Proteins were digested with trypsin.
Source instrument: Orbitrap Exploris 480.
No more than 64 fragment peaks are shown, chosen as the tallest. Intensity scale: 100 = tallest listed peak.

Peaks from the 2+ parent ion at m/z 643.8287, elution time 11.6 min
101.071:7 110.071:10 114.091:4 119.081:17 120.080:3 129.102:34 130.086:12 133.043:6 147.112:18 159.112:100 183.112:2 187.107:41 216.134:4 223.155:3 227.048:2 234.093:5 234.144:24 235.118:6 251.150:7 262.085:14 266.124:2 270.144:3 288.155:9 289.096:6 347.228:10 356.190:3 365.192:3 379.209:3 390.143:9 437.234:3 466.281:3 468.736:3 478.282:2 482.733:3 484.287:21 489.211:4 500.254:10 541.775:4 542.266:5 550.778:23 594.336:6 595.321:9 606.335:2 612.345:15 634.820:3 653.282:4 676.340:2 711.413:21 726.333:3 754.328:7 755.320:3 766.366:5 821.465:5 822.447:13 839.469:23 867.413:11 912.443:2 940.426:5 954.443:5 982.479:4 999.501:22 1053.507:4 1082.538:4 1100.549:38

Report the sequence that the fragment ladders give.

The precursor's neutral mass is 1285.643 Da, given m/z 643.8287 and charge 2+.

y ions read from the C-terminal end; the starting point is water plus a proton (19.018):
y1 147.112: +128.094 = K
y2 234.144: +87.032 = S
y3 347.228: +113.084 = L/I
y4 484.287: +137.059 = H
y5 612.345: +128.058 = Q
y6 711.413: +99.068 = V
y7 839.469: +128.056 = Q
y8 999.501: +160.032 = C(+57.02)
y9 1100.549: +101.048 = T
From the final y ion to the whole peptide (MH+): 186.10 = a gap, perhaps S + V

In the b series, reading runs from the N-terminus and begins at a proton (1.007):
b2 187.107: +186.100 = a gap, perhaps S + V
b3 288.155: +101.048 = T
b? 940.426: +652.271 = a gap, left open
b? 1053.507: +113.081 = L/I
Interval from the last b ion to the full peptide (MH+ less H2O): 215.13 = a gap, perhaps K + S

From these steps alone: [gap 186.100]TC(cam)QVQHLSK. L is written for L/I.

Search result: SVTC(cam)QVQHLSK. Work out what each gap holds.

The gap of 186.100 is SV, calculated 186.100.
Whole peptide: calculated 1285.645 Da, measured 1285.643.

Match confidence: 0.99
Annotation: a2 (159.112), b2 (187.107), y9 (1100.549), y1-H2O (129.102), y2 (234.144), y9²⁺ (550.778), y7 (839.469), y8 (999.501), y4 (484.287), y6 (711.413), y1 (147.112), y5 (612.345), int(TC(cam)) (262.085), y7-NH3 (822.447), y1-NH3 (130.086), H immonium (110.071), y3 (347.228), y8²⁺ (500.254), y5-NH3 (595.321), int(TC(cam)Q) (390.143), b3 (288.155), Q immonium (101.071), int(HL) (251.150), C(cam) immonium (133.043), int(C(cam)Q) (289.096), y5-H2O (594.336), y9-NH3²⁺ (542.266), y7-H2O (821.465), b8 (940.426), int(VTC(cam)Q) (489.211), y9-H2O (1082.538), y8-NH3 (982.479), b9 (1053.507), y2-H2O (216.134), y9-H2O²⁺ (541.775), b3-H2O (270.144), int(VQH) (365.192), int(QHL) (379.209), p-H2O²⁺ (634.820), y4-H2O (466.281), int(HL-CO) (223.155), int(QVQ) (356.190), int(QH) (266.124)